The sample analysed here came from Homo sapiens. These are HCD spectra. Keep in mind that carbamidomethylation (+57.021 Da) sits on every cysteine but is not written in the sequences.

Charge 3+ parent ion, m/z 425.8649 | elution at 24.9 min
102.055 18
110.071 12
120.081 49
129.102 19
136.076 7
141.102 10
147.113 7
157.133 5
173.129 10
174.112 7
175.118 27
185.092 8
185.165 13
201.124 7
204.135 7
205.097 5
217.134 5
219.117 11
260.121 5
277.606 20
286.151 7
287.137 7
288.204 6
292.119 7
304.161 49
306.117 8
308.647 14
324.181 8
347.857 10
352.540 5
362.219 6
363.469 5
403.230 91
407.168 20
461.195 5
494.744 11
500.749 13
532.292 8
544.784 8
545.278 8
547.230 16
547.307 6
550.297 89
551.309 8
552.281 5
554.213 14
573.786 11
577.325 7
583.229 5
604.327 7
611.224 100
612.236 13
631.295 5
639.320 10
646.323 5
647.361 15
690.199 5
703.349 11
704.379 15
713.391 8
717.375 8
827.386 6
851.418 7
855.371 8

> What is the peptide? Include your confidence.
- EGTHM[+15.9949]GPFVER (0.99)

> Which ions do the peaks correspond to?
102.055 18 a1
110.071 12 immonium H
120.081 49 immonium F
129.102 19 unassigned
136.076 7 unassigned
141.102 10 unassigned
147.113 7 unassigned
157.133 5 unassigned
173.129 10 unassigned
174.112 7 unassigned
175.118 27 y1
185.092 8 unassigned
185.165 13 unassigned
201.124 7 unassigned
204.135 7 unassigned
205.097 5 unassigned
217.134 5 unassigned
219.117 11 unassigned
260.121 5 a3
277.606 20 b5-H2O^2
286.151 7 y2-H2O
287.137 7 y2-NH3
288.204 6 unassigned
292.119 7 unassigned
304.161 49 y2
306.117 8 b6-H2O^2
308.647 14 unassigned
324.181 8 y5^2
347.857 10 unassigned
352.540 5 unassigned
362.219 6 unassigned
363.469 5 unassigned
403.230 91 y3
407.168 20 b4-H2O
461.195 5 unassigned
494.744 11 y8^2
500.749 13 unassigned
532.292 8 y4-H2O
544.784 8 unassigned
545.278 8 unassigned
547.230 16 unassigned
547.307 6 unassigned
550.297 89 y4
551.309 8 unassigned
552.281 5 unassigned
554.213 14 b5-H2O
573.786 11 unassigned
577.325 7 unassigned
583.229 5 unassigned
604.327 7 unassigned
611.224 100 b6-H2O
612.236 13 unassigned
631.295 5 unassigned
639.320 10 unassigned
646.323 5 unassigned
647.361 15 y5
690.199 5 unassigned
703.349 11 unassigned
704.379 15 y6
713.391 8 unassigned
717.375 8 unassigned
827.386 6 unassigned
851.418 7 y7
855.371 8 unassigned

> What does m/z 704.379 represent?
The peak at m/z 704.379 comes from y6, that is, the last 6 residues (GPFVER), charge 1+.